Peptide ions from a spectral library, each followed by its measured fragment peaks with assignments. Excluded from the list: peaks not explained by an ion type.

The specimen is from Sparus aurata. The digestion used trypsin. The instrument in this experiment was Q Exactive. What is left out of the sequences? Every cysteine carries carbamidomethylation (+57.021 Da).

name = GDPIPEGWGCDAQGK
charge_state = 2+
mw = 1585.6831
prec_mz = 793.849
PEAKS
183.1490 <0.962> [internal-PI-28]
199.1079 <0.143> [internal-PE-28]
204.1344 <0.167> [y(2)]
211.1438 <0.174> [internal-PI]
227.1028 <0.110> [internal-PE]
242.1136 <0.109> [a(3)]
270.1084 <0.901> [b(3)]
284.1245 <0.146> [internal-PEG]
355.1978 <0.258> [a(4)]
383.1924 <0.140> [b(4)]
602.7540 <0.427> [y(11)^2]
678.2885 <0.086> [y(6)]
735.3064 <0.317> [y(7)]
921.3794 <0.098> [y(8)]
978.4062 <0.397> [y(9)]
1107.4508 <0.229> [y(10)]
1204.5056 <1.000> [y(11)]
Confidence: very high